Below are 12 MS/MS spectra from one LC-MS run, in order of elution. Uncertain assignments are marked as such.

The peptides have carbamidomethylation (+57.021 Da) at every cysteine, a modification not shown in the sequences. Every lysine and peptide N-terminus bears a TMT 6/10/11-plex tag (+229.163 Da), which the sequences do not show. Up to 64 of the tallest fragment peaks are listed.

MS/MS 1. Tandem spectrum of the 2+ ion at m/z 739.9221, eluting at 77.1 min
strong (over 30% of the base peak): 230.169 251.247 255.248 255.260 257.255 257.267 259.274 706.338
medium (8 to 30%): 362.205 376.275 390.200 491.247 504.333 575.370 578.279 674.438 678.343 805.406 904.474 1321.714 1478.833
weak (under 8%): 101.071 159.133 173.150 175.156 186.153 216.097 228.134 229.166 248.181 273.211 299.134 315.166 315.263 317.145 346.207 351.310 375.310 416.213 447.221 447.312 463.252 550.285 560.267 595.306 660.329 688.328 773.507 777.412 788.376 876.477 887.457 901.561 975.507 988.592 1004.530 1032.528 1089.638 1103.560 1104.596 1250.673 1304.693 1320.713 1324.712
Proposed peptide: CTSQVVAGAK (0.99)
Mods: only the fixed ones; Chemical formula: C57[13C]8H113N15[15N]2O19S
Assignments: 376.275 is y1, 447.312 is y2, 504.333 is y3, 575.370 is y4, 674.438 is y5, 773.507 is y6, 901.561 is y7, 988.592 is y8, 1089.638 is y9, 390.200 is b1, 491.247 is b2, 578.279 is b3, 706.338 is b4, 805.406 is b5, 904.474 is b6, 975.507 is b7, 1032.528 is b8, 1103.560 is b9, 560.267 is b3-H2O, 688.328 is b4-H2O, 788.376 is b5-NH3, 362.205 is a1, 463.252 is a2, 550.285 is a3, 678.343 is a4, 777.412 is a5, 876.477 is a6, 1478.833 is precursor, 228.134 is VAG internal, 299.134 is TSQ-H2O internal, 315.166 is SQV internal, 317.145 is TSQ internal, 416.213 is TSQV internal, 101.071 is immonium Q, 230.169 is cleaved tag

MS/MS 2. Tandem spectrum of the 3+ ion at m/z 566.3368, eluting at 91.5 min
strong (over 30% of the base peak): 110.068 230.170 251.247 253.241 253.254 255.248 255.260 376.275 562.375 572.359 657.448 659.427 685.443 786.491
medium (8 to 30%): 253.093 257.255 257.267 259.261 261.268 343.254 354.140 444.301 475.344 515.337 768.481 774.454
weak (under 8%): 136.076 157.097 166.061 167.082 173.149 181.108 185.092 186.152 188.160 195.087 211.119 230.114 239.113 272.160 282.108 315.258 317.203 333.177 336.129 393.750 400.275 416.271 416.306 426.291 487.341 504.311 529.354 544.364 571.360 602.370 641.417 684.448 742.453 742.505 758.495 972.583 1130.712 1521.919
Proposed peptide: LTAGITHDPSVK (0.99)
Mods: only the fixed ones; Chemical formula: C70[13C]8H131N17[15N]2O22
Assignments: 376.275 is y1, 475.344 is y2, 562.375 is y3, 659.427 is y4, 774.454 is y5, 343.254 is b1, 444.301 is b2, 515.337 is b3, 572.359 is b4, 685.443 is b5, 786.491 is b6, 544.364 is y3-H2O, 641.417 is y4-H2O, 426.291 is b2-H2O, 768.481 is b6-H2O, 315.258 is a1, 416.306 is a2, 487.341 is a3, 657.448 is a5, 758.495 is a6, 157.097 is PS-CO internal, 167.082 is PS-H2O internal, 185.092 is PS internal, 211.119 is TH-CO internal, 230.114 is TAG internal, 239.113 is TH internal, 253.093 is HD internal, 272.160 is GIT internal, 336.129 is THD-H2O internal, 354.140 is THD internal, 230.170 is cleaved tag

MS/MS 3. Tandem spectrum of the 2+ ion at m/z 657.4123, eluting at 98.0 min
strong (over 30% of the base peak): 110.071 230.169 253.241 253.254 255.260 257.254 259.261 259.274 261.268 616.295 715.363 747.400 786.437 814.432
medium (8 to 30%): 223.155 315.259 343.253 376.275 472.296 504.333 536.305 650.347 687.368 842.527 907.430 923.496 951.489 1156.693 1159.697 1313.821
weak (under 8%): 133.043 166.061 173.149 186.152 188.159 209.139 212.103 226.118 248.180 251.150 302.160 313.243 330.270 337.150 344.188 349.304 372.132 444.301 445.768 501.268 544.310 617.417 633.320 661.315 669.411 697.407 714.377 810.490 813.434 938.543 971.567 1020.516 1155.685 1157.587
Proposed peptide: IEPQLQK (0.90)
Mods: only the fixed ones; Chemical formula: C54[13C]8H106N12[15N]2O16
Assignments: 376.275 is y1, 504.333 is y2, 617.417 is y3, 842.527 is y5, 971.567 is y6, 343.253 is b1, 472.296 is b2, 697.407 is b4, 810.490 is b5, 938.543 is b6, 315.259 is a1, 444.301 is a2, 669.411 is a4, 1313.821 is precursor, 230.169 is cleaved tag

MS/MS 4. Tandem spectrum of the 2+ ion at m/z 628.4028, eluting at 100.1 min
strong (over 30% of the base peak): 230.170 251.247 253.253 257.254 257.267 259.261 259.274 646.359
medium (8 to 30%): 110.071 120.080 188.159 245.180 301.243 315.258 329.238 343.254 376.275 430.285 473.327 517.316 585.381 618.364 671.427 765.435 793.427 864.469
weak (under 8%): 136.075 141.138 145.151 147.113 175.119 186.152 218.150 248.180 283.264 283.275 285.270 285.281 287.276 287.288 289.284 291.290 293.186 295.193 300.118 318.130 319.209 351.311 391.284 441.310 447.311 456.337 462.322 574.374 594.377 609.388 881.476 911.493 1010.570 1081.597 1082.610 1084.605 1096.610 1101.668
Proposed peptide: LIEPTPK (0.90)
Mods: only the fixed ones; Chemical formula: C53[13C]8H104N10[15N]2O15
Assignments: 376.275 is y1, 473.327 is y2, 574.374 is y3, 671.427 is y4, 343.254 is b1, 456.337 is b2, 585.381 is b3, 315.258 is a1, 230.170 is cleaved tag

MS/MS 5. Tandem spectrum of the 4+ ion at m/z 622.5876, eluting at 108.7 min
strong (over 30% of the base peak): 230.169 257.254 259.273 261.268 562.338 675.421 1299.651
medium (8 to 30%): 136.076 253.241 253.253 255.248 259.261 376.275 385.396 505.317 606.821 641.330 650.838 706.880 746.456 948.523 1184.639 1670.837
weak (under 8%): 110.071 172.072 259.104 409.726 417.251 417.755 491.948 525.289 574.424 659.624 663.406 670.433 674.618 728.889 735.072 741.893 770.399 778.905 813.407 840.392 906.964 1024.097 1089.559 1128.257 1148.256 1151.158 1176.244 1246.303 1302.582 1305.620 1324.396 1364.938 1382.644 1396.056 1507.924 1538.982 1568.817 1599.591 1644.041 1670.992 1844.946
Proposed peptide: MKDDTYSLSGNAAIGEK (0.99)
Mods: only the fixed ones; Chemical formula: C99[13C]12H182N23[15N]3O35S
Assignments: 376.275 is y1, 505.317 is y2, 562.338 is y3, 675.421 is y4, 746.456 is y5, 417.251 is b3++, 948.523 is b4, 525.289 is b5++, 606.821 is b6++, 1299.651 is b7, 706.880 is b8++, 778.905 is b10++, 1670.837 is b11, 906.964 is b13++, 641.330 is b7-H2O++, 172.072 is GN internal, 259.104 is SGN internal, 136.076 is immonium Y, 230.169 is cleaved tag

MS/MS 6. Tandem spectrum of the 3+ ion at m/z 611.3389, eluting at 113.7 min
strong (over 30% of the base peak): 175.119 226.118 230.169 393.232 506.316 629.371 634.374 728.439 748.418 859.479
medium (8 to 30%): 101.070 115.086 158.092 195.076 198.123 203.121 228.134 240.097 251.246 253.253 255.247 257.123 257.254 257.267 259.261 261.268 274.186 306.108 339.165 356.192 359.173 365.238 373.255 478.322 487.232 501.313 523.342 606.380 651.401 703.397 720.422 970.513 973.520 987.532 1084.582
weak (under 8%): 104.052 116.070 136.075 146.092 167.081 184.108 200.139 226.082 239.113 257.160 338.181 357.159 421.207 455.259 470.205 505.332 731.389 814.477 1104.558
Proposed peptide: YIQNPQMVQQVVR (0.99)
Mods: only the fixed ones; Chemical formula: C78[13C]4H135N22[15N]O22S
Assignments: 175.119 is y1, 274.186 is y2, 373.255 is y3, 501.313 is y4, 629.371 is y5, 728.439 is y6, 859.479 is y7, 987.532 is y8, 1084.582 is y9, 393.232 is b1, 506.316 is b2, 634.374 is b3, 748.418 is b4, 973.520 is b6, 1104.558 is b7, 158.092 is y1-NH3, 257.160 is y2-NH3, 970.513 is y8-NH3, 731.389 is b4-NH3, 365.238 is a1, 478.322 is a2, 606.380 is a3, 720.422 is a4, 198.123 is PQ-CO internal, 200.139 is VQ-CO internal, 226.118 is PQ internal, 228.134 is VQ internal, 257.123 is QQ internal, 356.192 is IQN internal, 357.159 is PQM internal, 359.173 is QMV internal, 455.259 is VQQV internal, 487.232 is QMVQ internal, 101.070 is immonium Q, 104.052 is immonium M, 136.075 is immonium Y, 230.169 is cleaved tag

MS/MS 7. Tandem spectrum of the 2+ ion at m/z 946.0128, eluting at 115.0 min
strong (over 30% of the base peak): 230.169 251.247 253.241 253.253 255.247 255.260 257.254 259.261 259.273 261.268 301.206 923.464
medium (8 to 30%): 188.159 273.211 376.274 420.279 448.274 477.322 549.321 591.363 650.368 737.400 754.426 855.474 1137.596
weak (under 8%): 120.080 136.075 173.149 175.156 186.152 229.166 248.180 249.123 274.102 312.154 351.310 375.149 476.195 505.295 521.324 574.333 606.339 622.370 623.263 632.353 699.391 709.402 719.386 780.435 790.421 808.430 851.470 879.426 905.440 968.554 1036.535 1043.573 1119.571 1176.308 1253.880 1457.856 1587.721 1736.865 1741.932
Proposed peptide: AFTTSADITYNTK (0.99)
Mods: only the fixed ones; Chemical formula: C79[13C]8H137N17[15N]2O27
Assignments: 376.274 is y1, 477.322 is y2, 591.363 is y3, 754.426 is y4, 855.474 is y5, 968.554 is y6, 301.206 is b1, 448.274 is b2, 549.321 is b3, 650.368 is b4, 737.400 is b5, 808.430 is b6, 923.464 is b7, 1137.596 is b9, 574.333 is y3-NH3, 632.353 is b4-H2O, 719.386 is b5-H2O, 790.421 is b6-H2O, 273.211 is a1, 420.279 is a2, 521.324 is a3, 622.370 is a4, 709.402 is a5, 274.102 is SAD internal, 375.149 is TSAD internal, 120.080 is immonium F, 136.075 is immonium Y, 230.169 is cleaved tag

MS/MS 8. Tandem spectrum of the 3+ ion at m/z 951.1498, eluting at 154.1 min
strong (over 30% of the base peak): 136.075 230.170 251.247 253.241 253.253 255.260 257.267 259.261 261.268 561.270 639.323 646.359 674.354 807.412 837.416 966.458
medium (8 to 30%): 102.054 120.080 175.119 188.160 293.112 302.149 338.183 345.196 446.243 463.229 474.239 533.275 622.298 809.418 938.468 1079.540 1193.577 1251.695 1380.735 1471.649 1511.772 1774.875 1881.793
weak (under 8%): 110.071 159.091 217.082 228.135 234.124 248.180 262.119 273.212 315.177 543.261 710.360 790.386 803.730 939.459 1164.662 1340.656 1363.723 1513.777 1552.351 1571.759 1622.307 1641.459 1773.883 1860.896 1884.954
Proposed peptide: DESLYEINFMESKPAPGFYR (0.99)
Mods: only the fixed ones; Chemical formula: C125[13C]8H197N27[15N]2O38S
Assignments: 175.119 is y1, 338.183 is y2, 639.323 is y5, 710.360 is y6, 807.412 is y7, 1164.662 is y8, 1251.695 is y9, 1380.735 is y10, 1511.772 is y11, 345.196 is b1, 474.239 is b2, 561.270 is b3, 674.354 is b4, 837.416 is b5, 966.458 is b6, 1079.540 is b7, 1193.577 is b8, 1340.656 is b9, 622.298 is y5-NH3, 790.386 is y7-NH3, 1363.723 is y10-NH3, 543.261 is b3-H2O, 446.243 is a2, 533.275 is a3, 646.359 is a4, 809.418 is a5, 938.468 is a6, 217.082 is ES internal, 228.135 is IN internal, 234.124 is NF-CO internal, 262.119 is NF internal, 293.112 is YE internal, 302.149 is PGF internal, 102.054 is immonium E, 120.080 is immonium F, 136.075 is immonium Y, 230.170 is cleaved tag

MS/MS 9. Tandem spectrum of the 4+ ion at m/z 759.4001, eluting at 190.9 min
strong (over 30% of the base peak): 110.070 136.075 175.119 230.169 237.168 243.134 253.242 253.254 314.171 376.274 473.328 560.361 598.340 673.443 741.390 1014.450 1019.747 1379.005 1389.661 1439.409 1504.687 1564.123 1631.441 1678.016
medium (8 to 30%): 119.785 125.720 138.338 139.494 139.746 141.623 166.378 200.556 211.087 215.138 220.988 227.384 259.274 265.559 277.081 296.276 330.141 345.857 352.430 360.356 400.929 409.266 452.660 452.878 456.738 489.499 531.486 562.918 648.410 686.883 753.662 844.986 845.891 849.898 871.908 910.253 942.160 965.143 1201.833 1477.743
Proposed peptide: GPVDEDGDYIVDHTIVMYLISPK (0.90)
Mods: only the fixed ones; Chemical formula: C132[13C]8H218N28[15N]2O42S
Assignments: 376.274 is y1, 473.328 is y2, 237.168 is y2++, 560.361 is y3, 673.443 is y4, 598.340 is b4, 1014.450 is b8, 1389.661 is b11, 1504.687 is b12, 871.908 is b14++, 110.070 is immonium H, 136.075 is immonium Y, 230.169 is cleaved tag

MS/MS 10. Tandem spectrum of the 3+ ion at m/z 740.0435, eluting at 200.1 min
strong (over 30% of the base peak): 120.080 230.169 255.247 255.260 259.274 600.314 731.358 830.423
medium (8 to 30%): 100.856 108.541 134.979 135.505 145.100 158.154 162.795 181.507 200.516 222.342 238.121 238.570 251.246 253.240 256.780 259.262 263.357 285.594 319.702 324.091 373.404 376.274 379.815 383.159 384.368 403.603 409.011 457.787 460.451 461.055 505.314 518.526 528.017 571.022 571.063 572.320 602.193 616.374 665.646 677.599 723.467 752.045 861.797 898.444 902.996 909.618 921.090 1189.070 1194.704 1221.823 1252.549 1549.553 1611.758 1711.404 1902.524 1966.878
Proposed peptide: DAPSMVLEFTDFMEK (0.90)
Mods: only the fixed ones; Chemical formula: C94[13C]8H158N18[15N]2O30S2
Assignments: 376.274 is y1, 505.314 is y2, 898.444 is y5, 600.314 is b4, 731.358 is b5, 830.423 is b6, 572.320 is a4, 120.080 is immonium F, 230.169 is cleaved tag

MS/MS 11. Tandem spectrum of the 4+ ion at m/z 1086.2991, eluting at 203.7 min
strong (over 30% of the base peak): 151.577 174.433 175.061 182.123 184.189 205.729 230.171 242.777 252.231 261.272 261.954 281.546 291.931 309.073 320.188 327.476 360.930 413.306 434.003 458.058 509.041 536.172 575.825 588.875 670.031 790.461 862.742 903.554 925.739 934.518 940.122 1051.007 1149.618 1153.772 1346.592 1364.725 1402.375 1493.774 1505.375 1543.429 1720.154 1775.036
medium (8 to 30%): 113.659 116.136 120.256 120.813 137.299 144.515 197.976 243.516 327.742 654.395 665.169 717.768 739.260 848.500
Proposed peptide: SLVNFLMDPTGDIPWEEEPTAGDVVHVETPEQFGK (0.60)
Assignments: 934.518 is y6, 790.461 is b5, 903.554 is b6, 1149.618 is b8, 230.171 is cleaved tag

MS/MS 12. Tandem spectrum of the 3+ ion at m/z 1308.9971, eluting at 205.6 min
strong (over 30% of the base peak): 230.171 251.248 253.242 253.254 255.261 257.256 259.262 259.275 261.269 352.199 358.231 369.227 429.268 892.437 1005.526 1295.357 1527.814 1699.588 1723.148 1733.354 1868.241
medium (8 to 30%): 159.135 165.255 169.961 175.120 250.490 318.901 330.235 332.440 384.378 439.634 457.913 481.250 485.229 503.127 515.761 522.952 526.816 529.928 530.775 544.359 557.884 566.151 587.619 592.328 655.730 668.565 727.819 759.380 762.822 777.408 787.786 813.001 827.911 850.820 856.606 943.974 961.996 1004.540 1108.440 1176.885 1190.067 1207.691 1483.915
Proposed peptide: QAYGQDLIEELKGELGGDFEDVCVAM(+15.99)LTPPR (0.90)
Mods: oxidation on M26; Chemical formula: C166[13C]8H276N40[15N]2O56S2
Assignments: 175.120 is y1, 369.227 is y3, 530.775 is y9++, 358.231 is b1, 429.268 is b2, 592.328 is b3, 777.408 is b5, 892.437 is b6, 1005.526 is b7, 352.199 is y3-NH3, 330.235 is a1, 230.171 is cleaved tag

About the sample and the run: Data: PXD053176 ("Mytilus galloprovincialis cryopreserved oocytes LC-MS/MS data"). Sample source (organism): Mytilus galloprovincialis. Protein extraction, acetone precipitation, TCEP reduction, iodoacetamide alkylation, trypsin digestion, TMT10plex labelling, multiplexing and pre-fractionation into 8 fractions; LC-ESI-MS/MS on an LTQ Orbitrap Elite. Sample conditions: material: oocytes; multiplexed conditions: seawater control, DMSO 1.5 M, ethylene glycol 1.5 M, each cryoprotectant with flash freezing or monitored slow freezing; fraction: 5. The digestion used trypsin. These spectra were measured on LTQ Orbitrap Elite.